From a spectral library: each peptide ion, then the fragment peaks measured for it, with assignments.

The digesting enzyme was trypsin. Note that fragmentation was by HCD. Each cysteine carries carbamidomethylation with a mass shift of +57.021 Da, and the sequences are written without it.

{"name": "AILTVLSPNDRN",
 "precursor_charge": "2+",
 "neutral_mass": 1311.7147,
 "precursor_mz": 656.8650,
 "productMz": [91.055, 93.045, 101.071, 102.055, 104.017, 110.071, 112.087, 115.087, 116.071, 120.081, 127.087, 129.066, 129.102, 130.050, 130.086, 133.061, 136.076, 141.066, 141.102, 143.081, 143.118, 147.059, 147.113, 155.081, 155.118, 157.097, 157.133, 158.092, 159.076, 159.092, 159.112, 167.081, 169.097, 169.133, 171.076, 171.091, 171.112, 173.092, 173.128, 175.119, 183.113, 183.149, 185.092, 185.128, 185.164, 186.088, 187.071, 187.107, 187.144, 189.087, 195.088, 197.128, 199.072, 199.107, 199.180, 200.139, 201.123, 207.112, 212.103, 213.086, 213.160, 214.155, 215.138, 216.097, 217.080, 225.123, 226.119, 226.154, 227.102, 227.175, 228.134, 231.097, 240.134, 242.150, 244.092, 249.092, 254.149, 258.145, 268.165, 272.133, 289.161, 296.196, 310.151, 310.212, 367.235, 381.250, 437.201, 588.269, 598.259, 615.283, 646.372, 647.344, 685.285, 686.372, 701.356, 702.314, 757.411, 815.400, 914.467, 1015.512],
 "rel": [76, 58, 279, 392, 93, 999, 129, 152, 89, 703, 341, 138, 869, 84, 243, 86, 636, 68, 100, 58, 129, 65, 302, 112, 70, 75, 584, 131, 82, 126, 77, 87, 113, 208, 60, 59, 172, 70, 366, 456, 117, 76, 139, 494, 107, 62, 72, 107, 169, 57, 97, 354, 78, 94, 175, 80, 256, 56, 135, 120, 66, 92, 265, 73, 84, 76, 111, 64, 76, 76, 77, 66, 106, 92, 59, 60, 104, 62, 87, 89, 190, 118, 73, 59, 74, 181, 61, 64, 110, 159, 89, 75, 69, 64, 66, 205, 86, 245, 88, 110],
 "assignment": ["", "", "", "", "", "", "R-NH3 immonium", "", "", "", "", "", "", "", "", "y1", "", "", "", "", "", "", "", "", "", "", "a2", "", "", "", "", "", "", "", "", "", "", "", "", "", "", "", "", "b2", "", "", "", "", "", "", "", "", "", "", "", "", "", "", "", "", "", "", "", "", "", "", "", "", "", "", "", "", "", "", "", "", "", "", "", "y2-NH3", "y2", "", "", "", "", "b4-H2O", "", "", "y5-NH3", "y5", "", "", "y6-NH3", "", "", "y6", "", "y7", "y8", "y9"]}
Match probability: 0.99